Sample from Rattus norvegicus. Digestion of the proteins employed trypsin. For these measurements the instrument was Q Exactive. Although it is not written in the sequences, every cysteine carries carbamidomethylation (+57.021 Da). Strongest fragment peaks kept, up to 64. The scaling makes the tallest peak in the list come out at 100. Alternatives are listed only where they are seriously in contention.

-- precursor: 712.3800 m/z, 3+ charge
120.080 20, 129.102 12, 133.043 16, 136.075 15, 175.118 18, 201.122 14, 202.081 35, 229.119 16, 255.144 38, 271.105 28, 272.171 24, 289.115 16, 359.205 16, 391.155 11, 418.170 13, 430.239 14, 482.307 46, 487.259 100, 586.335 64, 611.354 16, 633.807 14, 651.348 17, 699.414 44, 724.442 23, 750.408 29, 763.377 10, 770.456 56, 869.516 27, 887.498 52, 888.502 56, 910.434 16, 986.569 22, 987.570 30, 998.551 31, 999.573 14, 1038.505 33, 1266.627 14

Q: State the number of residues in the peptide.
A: It contains 20 residues.

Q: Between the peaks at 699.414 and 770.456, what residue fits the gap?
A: The spacing of 71.042 matches alanine (A), whose residue mass is 71.037.

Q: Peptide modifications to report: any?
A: No, nothing to report.

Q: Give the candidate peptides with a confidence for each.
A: LLHTADVCQVEVALVGASPR
Chance of being right: 99%
Lower-ranked matches: none

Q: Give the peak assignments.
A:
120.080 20 [?], 129.102 12 [?], 133.043 16 [imm. C(cam)], 136.075 15 [?], 175.118 18 [y1], 201.122 14 [VE-CO internal], 202.081 35 [?], 229.119 16 [VE internal], 255.144 38 [y2-NH3], 271.105 28 [?], 272.171 24 [y2], 289.115 16 [?], 359.205 16 [y3], 391.155 11 [?], 418.170 13 [?], 430.239 14 [y4], 482.307 46 [?], 487.259 100 [y5], 586.335 64 [y6], 611.354 16 [?], 633.807 14 [b11²⁺], 651.348 17 [b6], 699.414 44 [y7], 724.442 23 [?], 750.408 29 [b7], 763.377 10 [?], 770.456 56 [y8], 869.516 27 [y9], 887.498 52 [?], 888.502 56 [?], 910.434 16 [b8], 986.569 22 [?], 987.570 30 [?], 998.551 31 [y10], 999.573 14 [?], 1038.505 33 [b9], 1266.627 14 [b11]
Further peaks fit a co-eluting peptide: SNSFVYLEPLPR (2+), giving b2 202.081, b3 289.115, y4 482.307, y7 887.498, y8 986.569